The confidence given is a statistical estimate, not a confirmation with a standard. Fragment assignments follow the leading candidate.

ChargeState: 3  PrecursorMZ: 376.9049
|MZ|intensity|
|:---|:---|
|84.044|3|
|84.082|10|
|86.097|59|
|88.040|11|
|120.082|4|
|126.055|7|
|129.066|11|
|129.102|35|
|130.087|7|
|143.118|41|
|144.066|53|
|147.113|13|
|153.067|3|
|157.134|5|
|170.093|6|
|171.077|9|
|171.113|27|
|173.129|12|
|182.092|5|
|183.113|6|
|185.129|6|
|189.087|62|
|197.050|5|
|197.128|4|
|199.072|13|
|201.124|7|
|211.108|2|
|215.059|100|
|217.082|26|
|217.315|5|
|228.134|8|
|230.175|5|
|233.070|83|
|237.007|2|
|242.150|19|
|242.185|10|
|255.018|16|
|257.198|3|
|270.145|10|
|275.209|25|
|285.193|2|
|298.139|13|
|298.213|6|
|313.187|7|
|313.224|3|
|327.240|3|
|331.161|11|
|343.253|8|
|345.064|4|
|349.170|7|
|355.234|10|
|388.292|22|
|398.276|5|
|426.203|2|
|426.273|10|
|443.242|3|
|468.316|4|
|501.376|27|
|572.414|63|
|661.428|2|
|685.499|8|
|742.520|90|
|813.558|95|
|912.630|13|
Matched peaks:
y8	813.558
y7	742.520
y5	572.414
a2	189.087
imm(L/I)	86.097
internal-VA-CO	143.118
y1-H2O	129.102
y4	501.376
internal-VA	171.113
b2	217.082
y2	275.209
y3	388.292
internal-AGL	242.150
y9	912.630
y1	147.113
b3-H2O	298.139
b2-H2O	199.072
internal-TV-CO	173.129
a1	88.040
internal-AG	129.066
imm(K-NH3)	84.082
internal-IK	242.185
internal-GLAL	355.234
internal-VAG	228.134
y6^2+	343.253
y6	685.499
internal-TV	201.124
y1-NH3	130.087
internal-AGLA	313.187
internal-LAL	298.213
internal-LA	185.129
internal-TV-H2O	183.113
internal-LA-CO	157.134
y2-H2O	257.198
b5-H2O	426.203
Top candidate: DTVAGLALIKK
Match probability: 99%
Modified residues: none | Elemental formula: C51H93N13O15 | Precursor error: +1.3 ppm | Protein match: Nicotinamide phosphoribosyltransferase (NAMPT, P43490) | Protein positions: 219-229 | Measured neutral mass: 1127.693 Da | Order not fixed by the main ion series: D1-T2

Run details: Sample: Homo sapiens. Conditions of this sample: extract: MHC class I immunoprecipitated peptides. The peptides were not produced by a protease digestion step. Instrument | orbitrap.